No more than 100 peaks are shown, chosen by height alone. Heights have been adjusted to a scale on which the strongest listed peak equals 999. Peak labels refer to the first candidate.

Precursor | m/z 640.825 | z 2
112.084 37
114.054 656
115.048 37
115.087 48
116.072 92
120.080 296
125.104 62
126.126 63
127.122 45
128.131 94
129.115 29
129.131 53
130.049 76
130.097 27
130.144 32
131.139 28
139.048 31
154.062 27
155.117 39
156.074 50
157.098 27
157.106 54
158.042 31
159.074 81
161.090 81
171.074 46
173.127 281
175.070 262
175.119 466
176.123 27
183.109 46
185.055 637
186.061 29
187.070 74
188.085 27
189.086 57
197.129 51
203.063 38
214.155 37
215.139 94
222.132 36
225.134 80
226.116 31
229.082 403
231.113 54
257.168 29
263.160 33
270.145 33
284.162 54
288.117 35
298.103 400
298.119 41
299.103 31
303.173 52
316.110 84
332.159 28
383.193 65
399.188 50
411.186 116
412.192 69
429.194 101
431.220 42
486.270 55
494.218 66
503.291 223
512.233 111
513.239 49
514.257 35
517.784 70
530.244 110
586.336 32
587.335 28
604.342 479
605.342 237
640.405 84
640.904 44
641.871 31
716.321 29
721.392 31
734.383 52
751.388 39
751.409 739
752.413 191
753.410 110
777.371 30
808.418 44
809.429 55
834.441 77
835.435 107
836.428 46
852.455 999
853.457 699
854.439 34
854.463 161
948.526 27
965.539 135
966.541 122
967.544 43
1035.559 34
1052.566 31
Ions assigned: 175.119 y1 +R; 303.173 y2 +Q; 503.291 y4 +SL; 604.342 y5 +T; 751.409 y6 +F; 852.455 y7 +T; 965.539 y8 +L; 1052.566 y9 +S; 114.054 b1 +[Acetyl]-A; 229.082 b2 +D; 316.110 b3 +S; 429.194 b4 +L; 530.244 b5 +T; 486.270 y4-NH3; 586.336 y5-H2O; 734.383 y6-NH3; 834.441 y7-H2O; 835.435 y7-NH3; 948.526 y8-NH3; 1035.559 y9-NH3; 517.784 y9-H2O^2+; 298.103 b3-H2O; 411.186 b4-H2O; 512.233 b5-H2O; 288.117 a3; 161.090 int(TS-CO); 171.074 int(TS-H2O); 175.070 int(DS-CO); 185.055 int(DS-H2O); 189.086 int(TS); 197.129 int(LT-H2O); 203.063 int(DS); 215.139 int(LT); 120.080 immonium F; 126.126 reporter ion; 127.122 reporter ion; 128.131 reporter ion; 129.131 reporter ion; 130.144 reporter ion; 131.139 reporter ion; 176.123 y1 13C; 299.103 b3-H2O 13C; 412.192 b4-H2O 13C; 513.239 b5-H2O 13C; 605.342 y5 13C; 752.413 y6 13C; 753.410 y6 13C2; 853.457 y7 13C; 854.463 y7 13C2; 966.541 y8 13C; 967.544 y8 13C2
Best candidate: [Acetyl]-ADSLTFTSLQR
Posterior probability: 0.99
Calculated mass: 1279.6408 Da | Intensity explained: 79% | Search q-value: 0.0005 | Neutral mass: 1279.635 Da

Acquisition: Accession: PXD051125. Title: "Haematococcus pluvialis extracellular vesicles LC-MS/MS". Recorded for this sample: organism: Haematococcus pluvialis; material: extracellular vesicles from culture medium; treatment: high light (350 µmol/m2/s) and sodium acetate (45 mM) stress; extract: exosome protein extraction kit, tryptic peptides; method: TMT labelling, HPLC fractionation, LC-MS/MS. Protein cleavage by trypsin.